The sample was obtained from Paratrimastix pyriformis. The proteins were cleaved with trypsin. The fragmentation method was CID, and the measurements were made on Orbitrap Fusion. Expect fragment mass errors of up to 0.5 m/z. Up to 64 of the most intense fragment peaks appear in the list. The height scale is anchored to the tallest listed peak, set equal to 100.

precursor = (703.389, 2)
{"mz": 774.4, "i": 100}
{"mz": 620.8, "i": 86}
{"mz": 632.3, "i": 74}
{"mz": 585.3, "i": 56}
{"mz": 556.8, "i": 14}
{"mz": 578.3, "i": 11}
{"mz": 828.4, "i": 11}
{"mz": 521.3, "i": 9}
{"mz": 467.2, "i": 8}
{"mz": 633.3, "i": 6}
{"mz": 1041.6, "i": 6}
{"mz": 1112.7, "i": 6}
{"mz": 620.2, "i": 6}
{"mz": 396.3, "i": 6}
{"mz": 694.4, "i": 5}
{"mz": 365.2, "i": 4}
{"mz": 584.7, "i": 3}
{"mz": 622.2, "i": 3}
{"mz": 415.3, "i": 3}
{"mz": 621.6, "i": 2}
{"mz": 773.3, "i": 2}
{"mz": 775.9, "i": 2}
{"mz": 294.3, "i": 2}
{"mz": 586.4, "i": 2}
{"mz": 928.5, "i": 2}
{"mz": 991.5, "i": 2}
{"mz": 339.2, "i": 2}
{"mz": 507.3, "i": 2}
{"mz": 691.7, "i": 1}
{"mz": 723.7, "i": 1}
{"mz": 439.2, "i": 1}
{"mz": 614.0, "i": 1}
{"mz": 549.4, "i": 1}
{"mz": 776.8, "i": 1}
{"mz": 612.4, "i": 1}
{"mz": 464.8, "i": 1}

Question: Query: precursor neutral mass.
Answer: 1404.763 Da, i.e. (m/z − 1.00728) × 2.

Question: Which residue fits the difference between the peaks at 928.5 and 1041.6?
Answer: The step is 113.1; leucine or isoleucine (L/I) has residue mass 113.1 and matches it.

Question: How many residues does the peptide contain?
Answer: It contains 12 residues.

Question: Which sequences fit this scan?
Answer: (tmt)-NAYPVPGLAGAF (99%)

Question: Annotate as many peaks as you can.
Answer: 294.3 [y3] | 365.2 [y4] | 415.3 [b2] | 578.3 [b3] | 632.3 [y7] | 633.3 [y7 iso1] | 694.4 [p-H2O++] | 774.4 [b5] | 828.4 [y9] | 928.5 [b7] | 1041.6 [b8] | 1112.7 [b9]

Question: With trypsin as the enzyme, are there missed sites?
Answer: No missed sites.

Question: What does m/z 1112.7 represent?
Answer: The peak at m/z 1112.7 belongs to b9, i.e. the first 9 residues (NAYPVPGLA), charge 1+.

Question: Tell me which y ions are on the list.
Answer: y3, y4, y7 and y9.